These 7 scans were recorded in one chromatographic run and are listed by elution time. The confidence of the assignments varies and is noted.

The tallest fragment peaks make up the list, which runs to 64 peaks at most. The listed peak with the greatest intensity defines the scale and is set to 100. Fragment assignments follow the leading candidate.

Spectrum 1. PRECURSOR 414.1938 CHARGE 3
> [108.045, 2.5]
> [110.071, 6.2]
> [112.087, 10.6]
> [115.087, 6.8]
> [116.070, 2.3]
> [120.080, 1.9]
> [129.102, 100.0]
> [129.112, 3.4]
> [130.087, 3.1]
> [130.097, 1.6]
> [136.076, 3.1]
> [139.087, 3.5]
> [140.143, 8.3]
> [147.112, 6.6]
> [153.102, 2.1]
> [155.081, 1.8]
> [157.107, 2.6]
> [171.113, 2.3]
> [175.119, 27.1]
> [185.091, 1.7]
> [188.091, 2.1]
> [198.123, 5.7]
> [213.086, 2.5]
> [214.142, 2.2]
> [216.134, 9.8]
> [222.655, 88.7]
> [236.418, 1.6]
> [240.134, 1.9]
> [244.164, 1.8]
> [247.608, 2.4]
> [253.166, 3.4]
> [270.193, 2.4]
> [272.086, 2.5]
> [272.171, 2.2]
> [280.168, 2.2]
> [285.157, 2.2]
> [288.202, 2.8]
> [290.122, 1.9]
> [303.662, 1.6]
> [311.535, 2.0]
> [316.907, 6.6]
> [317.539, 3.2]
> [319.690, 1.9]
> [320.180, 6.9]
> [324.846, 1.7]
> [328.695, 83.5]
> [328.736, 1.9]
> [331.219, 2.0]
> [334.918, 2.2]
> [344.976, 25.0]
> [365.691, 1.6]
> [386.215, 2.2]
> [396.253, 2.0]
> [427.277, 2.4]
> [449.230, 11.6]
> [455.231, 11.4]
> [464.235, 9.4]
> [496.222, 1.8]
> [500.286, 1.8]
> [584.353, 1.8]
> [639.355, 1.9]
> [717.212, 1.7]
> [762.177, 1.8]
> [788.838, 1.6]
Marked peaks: {"immonium R-NH3": 112.087, "immonium R": 129.112, "y1-H2O": 157.107, "y1": 175.119, "internal-DP-CO": 185.091, "b2-H2O": 198.123, "internal-DP": 213.086, "y3-NH3(2+)": 214.142, "b2": 216.134, "y3(2+)": 222.655, "internal-LR": 270.193, "y4(2+)": 280.168, "b3-H3PO4": 285.157, "y5-H2O(2+)": 319.690, "y5-NH3(2+)": 320.180, "y5(2+)": 328.695, "y2": 331.219, "y6(2+)": 386.215, "y3-NH3": 427.277, "y8-H3PO4(2+)": 464.235, "y5-NH3": 639.355}
Best hit: SKS(+79.97)SDPDLRR
P(correct): 80%
Lower-ranked matches: SKSS(+79.97)DPDLRR (15%)
The peaks do not settle the modification site.

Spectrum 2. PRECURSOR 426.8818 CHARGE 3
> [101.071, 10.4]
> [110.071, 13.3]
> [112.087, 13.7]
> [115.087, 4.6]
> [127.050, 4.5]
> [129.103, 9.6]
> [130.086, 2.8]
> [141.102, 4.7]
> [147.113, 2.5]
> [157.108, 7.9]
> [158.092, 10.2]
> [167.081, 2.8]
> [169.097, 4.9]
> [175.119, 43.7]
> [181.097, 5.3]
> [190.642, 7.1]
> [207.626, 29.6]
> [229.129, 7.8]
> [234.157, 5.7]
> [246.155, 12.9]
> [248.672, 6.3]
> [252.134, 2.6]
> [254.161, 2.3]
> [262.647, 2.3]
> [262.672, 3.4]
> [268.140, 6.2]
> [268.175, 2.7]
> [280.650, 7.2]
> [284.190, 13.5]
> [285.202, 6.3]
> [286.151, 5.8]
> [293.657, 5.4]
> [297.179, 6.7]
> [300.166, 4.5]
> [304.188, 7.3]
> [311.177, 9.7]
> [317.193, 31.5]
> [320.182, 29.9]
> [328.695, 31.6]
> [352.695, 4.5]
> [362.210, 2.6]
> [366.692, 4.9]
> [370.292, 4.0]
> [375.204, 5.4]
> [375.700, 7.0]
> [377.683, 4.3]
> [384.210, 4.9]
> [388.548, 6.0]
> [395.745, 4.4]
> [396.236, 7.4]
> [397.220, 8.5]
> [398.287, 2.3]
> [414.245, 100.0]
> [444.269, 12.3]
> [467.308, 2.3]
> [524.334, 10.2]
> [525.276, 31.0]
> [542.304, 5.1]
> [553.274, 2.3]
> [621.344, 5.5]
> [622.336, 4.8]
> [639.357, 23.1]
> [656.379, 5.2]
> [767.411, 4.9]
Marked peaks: {"immonium Q": 101.071, "immonium R-NH3": 112.087, "internal-PA-CO": 141.102, "y1-H2O": 157.108, "y1-NH3": 158.092, "internal-PA": 169.097, "y1": 175.119, "b3-H2O(2+)": 190.642, "y4(2+)": 207.626, "y2-NH3": 229.129, "b4-H3PO4(2+)": 234.157, "y2": 246.155, "b5-H3PO4(2+)": 262.672, "b2-NH3": 268.175, "b2": 285.202, "y3-NH3": 300.166, "y3": 317.193, "b6-H3PO4(2+)": 320.182, "a3": 370.292, "b7-H3PO4(2+)": 384.210, "y4-H2O": 396.236, "y4-NH3": 397.220, "b3": 398.287, "y4": 414.245, "b4-H3PO4": 467.308, "b5-H3PO4": 524.334, "y5-NH3": 525.276, "y5": 542.304, "b6-H3PO4": 639.357, "b7-H3PO4": 767.411}
Best hit: RKLS(+79.97)GDQPAAR
P(correct): 99%

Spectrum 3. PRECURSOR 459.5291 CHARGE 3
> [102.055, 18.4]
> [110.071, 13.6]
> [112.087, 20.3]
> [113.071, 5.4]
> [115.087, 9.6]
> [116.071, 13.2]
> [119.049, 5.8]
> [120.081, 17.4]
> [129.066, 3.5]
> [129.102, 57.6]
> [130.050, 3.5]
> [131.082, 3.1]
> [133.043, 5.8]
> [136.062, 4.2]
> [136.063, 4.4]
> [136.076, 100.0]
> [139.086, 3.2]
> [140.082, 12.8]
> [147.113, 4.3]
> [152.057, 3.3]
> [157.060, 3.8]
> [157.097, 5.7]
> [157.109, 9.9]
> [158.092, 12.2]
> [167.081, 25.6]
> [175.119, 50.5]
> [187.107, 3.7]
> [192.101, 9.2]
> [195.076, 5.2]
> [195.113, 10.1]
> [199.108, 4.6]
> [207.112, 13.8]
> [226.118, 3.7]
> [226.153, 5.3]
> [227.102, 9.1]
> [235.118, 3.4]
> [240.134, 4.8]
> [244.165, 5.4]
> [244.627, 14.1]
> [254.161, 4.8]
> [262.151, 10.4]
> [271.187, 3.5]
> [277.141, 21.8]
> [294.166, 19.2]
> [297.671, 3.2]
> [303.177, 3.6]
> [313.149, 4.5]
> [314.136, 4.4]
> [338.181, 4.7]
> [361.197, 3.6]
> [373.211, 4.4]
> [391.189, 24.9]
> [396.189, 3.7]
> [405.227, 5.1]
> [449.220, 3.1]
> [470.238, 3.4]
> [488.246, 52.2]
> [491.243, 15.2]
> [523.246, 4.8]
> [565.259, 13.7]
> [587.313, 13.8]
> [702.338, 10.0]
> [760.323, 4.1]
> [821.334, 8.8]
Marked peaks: {"immonium E": 102.055, "immonium R-NH3": 112.087, "immonium Y": 136.076, "y1-H2O": 157.109, "y1-NH3": 158.092, "y1": 175.119, "y4(2+)": 244.627, "internal-PSE": 314.136, "y3": 391.189, "y4-H2O": 470.238, "y4": 488.246, "y5": 587.313, "y6": 702.338}
Best hit: YT(+79.97)SDKDVPSER
P(correct): 65%
Lower-ranked matches: YTS(+79.97)DKDVPSER (30%)
The peaks do not settle the modification site.

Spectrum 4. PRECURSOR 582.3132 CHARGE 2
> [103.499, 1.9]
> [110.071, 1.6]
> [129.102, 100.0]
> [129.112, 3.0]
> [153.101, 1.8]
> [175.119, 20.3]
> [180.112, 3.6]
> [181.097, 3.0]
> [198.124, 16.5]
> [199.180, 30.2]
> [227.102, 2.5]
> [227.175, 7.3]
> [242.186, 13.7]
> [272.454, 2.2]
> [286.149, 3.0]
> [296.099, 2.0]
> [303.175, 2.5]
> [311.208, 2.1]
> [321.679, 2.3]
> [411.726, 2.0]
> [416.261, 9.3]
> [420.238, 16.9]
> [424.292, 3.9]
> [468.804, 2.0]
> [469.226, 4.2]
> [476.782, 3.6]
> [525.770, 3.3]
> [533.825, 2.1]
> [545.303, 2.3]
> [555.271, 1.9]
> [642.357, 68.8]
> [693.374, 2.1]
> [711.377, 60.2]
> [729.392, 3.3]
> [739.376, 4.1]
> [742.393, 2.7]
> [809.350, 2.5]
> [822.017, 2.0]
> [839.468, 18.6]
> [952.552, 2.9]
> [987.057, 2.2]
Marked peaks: {"immonium R": 129.112, "y1": 175.119, "a2": 199.180, "internal-PE": 227.102, "b2": 227.175, "internal-LK": 242.186, "y2-NH3": 286.149, "internal-KS(+79.97)": 296.099, "y2": 303.175, "y5(2+)": 321.679, "y3": 416.261, "y7-H3PO4(2+)": 420.238, "b4-H3PO4": 424.292, "y7(2+)": 469.226, "y8-H3PO4(2+)": 476.782, "y8(2+)": 525.770, "y4": 545.303, "y5": 642.357, "y6-H3PO4": 711.377, "y6": 809.350, "y7-H3PO4": 839.468, "y8-H3PO4": 952.552}
Best hit: ILKS(+79.97)PEIQR
P(correct): 99%

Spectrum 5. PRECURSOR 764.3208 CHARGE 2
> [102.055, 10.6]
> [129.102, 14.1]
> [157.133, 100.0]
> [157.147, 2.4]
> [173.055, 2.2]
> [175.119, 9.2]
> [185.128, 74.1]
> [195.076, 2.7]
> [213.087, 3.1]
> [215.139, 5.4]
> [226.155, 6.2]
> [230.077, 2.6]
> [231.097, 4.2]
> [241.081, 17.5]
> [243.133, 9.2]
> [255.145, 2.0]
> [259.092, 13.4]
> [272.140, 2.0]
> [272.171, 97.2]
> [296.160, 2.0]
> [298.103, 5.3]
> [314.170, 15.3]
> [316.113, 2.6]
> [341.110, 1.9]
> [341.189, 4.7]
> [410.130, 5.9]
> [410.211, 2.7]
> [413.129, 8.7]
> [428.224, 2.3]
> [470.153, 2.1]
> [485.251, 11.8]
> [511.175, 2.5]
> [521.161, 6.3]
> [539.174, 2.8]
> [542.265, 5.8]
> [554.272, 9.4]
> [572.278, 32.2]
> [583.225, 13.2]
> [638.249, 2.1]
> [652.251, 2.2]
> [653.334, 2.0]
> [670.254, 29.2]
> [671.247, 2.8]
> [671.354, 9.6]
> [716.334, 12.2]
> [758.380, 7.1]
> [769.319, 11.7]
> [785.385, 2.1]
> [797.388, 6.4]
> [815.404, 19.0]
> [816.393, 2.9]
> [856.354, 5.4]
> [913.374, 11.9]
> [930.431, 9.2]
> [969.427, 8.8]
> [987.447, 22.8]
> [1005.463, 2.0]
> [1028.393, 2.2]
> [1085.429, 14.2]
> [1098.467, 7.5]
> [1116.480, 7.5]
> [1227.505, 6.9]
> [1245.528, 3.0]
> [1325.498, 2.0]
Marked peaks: {"immonium E": 102.055, "a2": 157.133, "internal-GD": 173.055, "y1": 175.119, "b2": 185.128, "internal-LE-CO": 215.139, "internal-GDG": 230.077, "internal-EE-CO": 231.097, "internal-EE-H2O": 241.081, "internal-LE": 243.133, "y2-NH3": 255.145, "internal-EE": 259.092, "y2": 272.171, "b3-H2O": 296.160, "internal-EEG-H2O": 298.103, "b3": 314.170, "internal-EEG": 316.113, "y3-H3PO4": 341.189, "y4-H3PO4": 428.224, "y5-H3PO4": 485.251, "y6-H3PO4": 572.278, "y5": 583.225, "y6": 670.254, "y8-H3PO4": 758.380, "y7": 769.319, "y9-H3PO4": 815.404, "y8": 856.354, "y9": 913.374, "y10-H3PO4": 930.431, "y11-H3PO4": 987.447, "y11": 1085.429, "y12-H3PO4": 1116.480, "y13-H3PO4": 1245.528, "y13-H2O": 1325.498}
Best hit: ALEEGDGSVSGSS(+79.97)PR
P(correct): 98%

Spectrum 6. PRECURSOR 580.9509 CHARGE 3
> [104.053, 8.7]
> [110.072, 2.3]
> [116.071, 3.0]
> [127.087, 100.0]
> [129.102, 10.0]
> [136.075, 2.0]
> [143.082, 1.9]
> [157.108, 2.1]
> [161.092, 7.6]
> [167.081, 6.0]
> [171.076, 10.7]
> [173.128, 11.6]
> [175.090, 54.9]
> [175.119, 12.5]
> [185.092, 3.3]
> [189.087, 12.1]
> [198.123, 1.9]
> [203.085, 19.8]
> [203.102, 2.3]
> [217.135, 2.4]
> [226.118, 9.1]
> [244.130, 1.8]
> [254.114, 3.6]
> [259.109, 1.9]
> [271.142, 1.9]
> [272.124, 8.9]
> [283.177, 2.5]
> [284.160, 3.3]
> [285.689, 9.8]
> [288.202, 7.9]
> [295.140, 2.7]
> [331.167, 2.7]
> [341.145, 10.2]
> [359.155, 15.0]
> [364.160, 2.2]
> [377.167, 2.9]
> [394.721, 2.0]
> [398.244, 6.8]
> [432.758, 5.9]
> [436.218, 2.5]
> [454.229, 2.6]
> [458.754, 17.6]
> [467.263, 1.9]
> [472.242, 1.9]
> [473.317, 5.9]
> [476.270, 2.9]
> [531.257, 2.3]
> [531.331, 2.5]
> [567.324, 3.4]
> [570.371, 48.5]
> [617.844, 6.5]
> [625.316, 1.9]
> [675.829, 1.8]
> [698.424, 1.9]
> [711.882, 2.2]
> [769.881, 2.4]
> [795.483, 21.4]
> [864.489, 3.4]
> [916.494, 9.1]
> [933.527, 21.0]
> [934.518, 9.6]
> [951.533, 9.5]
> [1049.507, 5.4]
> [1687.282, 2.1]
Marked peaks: {"immonium M": 104.053, "y1-H2O": 157.108, "internal-ST-CO": 161.092, "internal-ST-H2O": 171.076, "a2": 175.090, "y1": 175.119, "internal-TT-H2O": 185.092, "internal-ST": 189.087, "internal-PQ-CO": 198.123, "b2": 203.085, "internal-TT": 203.102, "internal-PQ": 226.118, "internal-PGK": 283.177, "y5(2+)": 285.689, "y2": 288.202, "internal-STTS": 377.167, "y7(2+)": 398.244, "y8-H3PO4(2+)": 432.758, "y4": 473.317, "y9-H3PO4(2+)": 476.270, "y5": 570.371, "y11(2+)": 625.316, "y6": 698.424, "y14(2+)": 769.881, "y7": 795.483, "y9-H3PO4": 951.533, "y9": 1049.507}
Best hit: AMSTTSISS(+79.97)PQPGKLR
P(correct): 98%

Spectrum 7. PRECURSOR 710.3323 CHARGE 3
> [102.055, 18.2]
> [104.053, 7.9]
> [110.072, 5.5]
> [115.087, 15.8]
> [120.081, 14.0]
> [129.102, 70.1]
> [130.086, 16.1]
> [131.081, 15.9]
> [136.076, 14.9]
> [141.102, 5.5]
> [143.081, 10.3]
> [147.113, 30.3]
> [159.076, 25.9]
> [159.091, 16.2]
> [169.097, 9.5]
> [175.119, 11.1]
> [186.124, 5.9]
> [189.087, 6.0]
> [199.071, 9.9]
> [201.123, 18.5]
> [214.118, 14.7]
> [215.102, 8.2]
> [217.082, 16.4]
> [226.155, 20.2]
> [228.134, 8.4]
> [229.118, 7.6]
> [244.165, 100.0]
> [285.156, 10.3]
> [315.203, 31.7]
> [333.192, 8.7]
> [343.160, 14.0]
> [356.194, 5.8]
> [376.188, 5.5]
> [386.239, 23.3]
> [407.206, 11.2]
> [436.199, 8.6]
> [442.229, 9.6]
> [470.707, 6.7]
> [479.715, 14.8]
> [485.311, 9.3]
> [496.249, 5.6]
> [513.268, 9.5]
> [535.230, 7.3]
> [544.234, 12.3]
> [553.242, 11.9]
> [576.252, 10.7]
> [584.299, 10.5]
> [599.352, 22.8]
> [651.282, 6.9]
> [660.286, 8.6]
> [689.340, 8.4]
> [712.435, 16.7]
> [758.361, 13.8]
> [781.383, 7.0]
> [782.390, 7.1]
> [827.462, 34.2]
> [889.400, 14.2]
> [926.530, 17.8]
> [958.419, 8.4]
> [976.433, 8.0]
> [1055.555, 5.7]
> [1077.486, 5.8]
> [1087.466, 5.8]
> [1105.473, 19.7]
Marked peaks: {"immonium E": 102.055, "immonium M": 104.053, "internal-AA-CO": 115.087, "y1-H2O": 129.102, "y1-NH3": 130.086, "a2": 131.081, "internal-AP-CO": 141.102, "internal-AA": 143.081, "y1": 147.113, "b2": 159.076, "internal-AP": 169.097, "internal-NV-CO": 186.124, "internal-SE-CO": 189.087, "internal-SE-H2O": 199.071, "internal-EV-CO": 201.123, "internal-NV": 214.118, "internal-VD": 215.102, "internal-SE": 217.082, "y2-H2O": 226.155, "internal-LN": 228.134, "internal-EV": 229.118, "y2": 244.165, "internal-NVA": 285.156, "y3": 315.203, "internal-DLN": 343.160, "internal-NVAA": 356.194, "y4": 386.239, "internal-VDLN": 442.229, "y5": 485.311, "b10-H3PO4(2+)": 553.242, "b5": 576.252, "y6": 599.352, "b12-H3PO4(2+)": 660.286, "b6": 689.340, "y7": 712.435, "b7-H3PO4": 758.361, "y8": 827.462, "b8-H3PO4": 889.400, "y9": 926.530, "b9-H3PO4": 976.433, "b10-H3PO4": 1105.473}
Best hit: TGTC(+57.02)RIS(+79.97)MSEVDLNVAAPK
P(correct): 90%
Lower-ranked matches: TGTC(+57.02)RISMS(+79.97)EVDLNVAAPK (10%)
The peaks do not settle the modification site.

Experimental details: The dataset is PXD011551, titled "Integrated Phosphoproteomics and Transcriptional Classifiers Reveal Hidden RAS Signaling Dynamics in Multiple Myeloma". Sample origin: Homo sapiens. Sample details: health: multiple myeloma; strain: AMO-1; extract: phosphopeptide enrichment (Fe3+-IMAC). Peptides were generated by digestion with trypsin. How were the spectra acquired? On Q Exactive Plus, using HCD.